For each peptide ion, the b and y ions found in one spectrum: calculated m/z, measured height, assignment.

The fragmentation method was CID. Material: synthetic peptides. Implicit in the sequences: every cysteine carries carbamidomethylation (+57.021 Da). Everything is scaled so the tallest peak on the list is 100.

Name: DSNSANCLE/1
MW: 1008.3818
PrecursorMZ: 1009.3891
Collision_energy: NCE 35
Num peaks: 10
404.141 2 b4
421.175 6 y3
535.218 30 y4
589.221 18 b6
606.255 11 y5
693.287 20 y6
749.252 48 b7
807.330 24 y7
862.336 100 b8
894.362 6 y8

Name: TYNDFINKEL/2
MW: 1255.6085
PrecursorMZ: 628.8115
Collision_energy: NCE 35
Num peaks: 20
261.145 4 y2
265.118 16 b2
379.161 2 b3
389.239 11 y3
439.735 1 y7²⁺
494.188 10 b4
496.756 2 y8²⁺
498.743 14 b8²⁺
503.282 32 y4
563.264 100 b9²⁺
578.288 5 y9²⁺
616.366 18 y5
641.257 5 b5
754.341 14 b6
763.435 13 y6
868.384 7 b7
878.462 14 y7
992.505 42 y8
996.479 17 b8
1125.521 27 b9

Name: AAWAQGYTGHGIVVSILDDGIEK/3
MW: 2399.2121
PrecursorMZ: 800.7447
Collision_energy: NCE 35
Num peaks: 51
276.155 2 y2
329.161 6 b3
338.661 1 y6²⁺
389.239 1 y3
395.203 2 y7²⁺
400.198 8 b4
446.261 6 y4
451.745 1 y8²⁺
495.261 2 y9²⁺
522.238 3 b10²⁺
528.257 5 b5
544.795 4 y10²⁺
550.749 3 b11²⁺
561.288 10 y5
585.278 3 b6
594.330 6 y11²⁺
607.291 21 b12²⁺
650.872 3 y12²⁺
656.825 48 b13²⁺
676.315 59 y6
679.382 2 y13²⁺
706.359 41 b14²⁺
748.341 18 b7
749.875 31 b15²⁺
776.422 8 y15²⁺
789.399 100 y7
806.418 4 b16²⁺
826.946 7 y16²⁺
849.389 5 b8
862.960 35 b17²⁺
902.483 22 y8
906.410 2 b9
908.478 9 y17²⁺
920.473 10 b18²⁺
936.989 33 y18²⁺
977.987 3 b19²⁺
989.515 44 y9
1001.018 25 y19²⁺
1006.497 5 b20²⁺
1036.537 23 y20²⁺
1043.469 2 b10
1063.039 11 b21²⁺
1088.583 24 y10
1100.491 4 b11
1127.561 13 b22²⁺
1129.576 7 y21²⁺
1187.652 18 y11
1213.575 13 b12
1312.643 7 b13
1357.757 1 y13
1411.712 3 b14

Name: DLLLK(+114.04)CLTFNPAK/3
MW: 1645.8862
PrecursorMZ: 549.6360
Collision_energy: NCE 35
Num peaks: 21
229.118 14 b2
315.203 1 y3
339.184 2 y6²⁺
342.202 14 b3
395.727 2 y7²⁺
429.246 3 y4
455.286 8 b4
475.742 10 y8²⁺
485.773 4 b7²⁺
536.297 6 b8²⁺
576.314 10 y5
596.811 30 y9²⁺
653.353 38 y10²⁺
677.362 12 y6
697.424 4 b5
709.895 100 y11²⁺
766.437 1 y12²⁺
790.446 3 y7
857.455 1 b6
950.476 2 y8
1192.614 2 y9

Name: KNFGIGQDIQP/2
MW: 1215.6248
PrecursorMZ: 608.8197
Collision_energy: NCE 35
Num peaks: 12
244.129 7 y2
357.213 13 y3
551.288 100 b10²⁺
560.319 40 b5
600.299 27 y5
657.320 20 y6
745.399 13 b7
827.426 7 y8
860.426 13 b8
973.510 53 b9
974.494 33 y9
1101.569 100 b10

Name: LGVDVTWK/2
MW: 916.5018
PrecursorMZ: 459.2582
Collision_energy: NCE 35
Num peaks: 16
147.113 5 y1
171.113 24 b2
270.181 15 b3
324.671 1 y5²⁺
333.192 9 y2
374.205 28 y6²⁺
385.208 23 b4
402.716 5 y7²⁺
434.240 30 y3
484.277 10 b5
533.308 26 y4
585.324 3 b6
648.335 100 y5
747.404 94 y6
771.404 7 b7
804.425 86 y7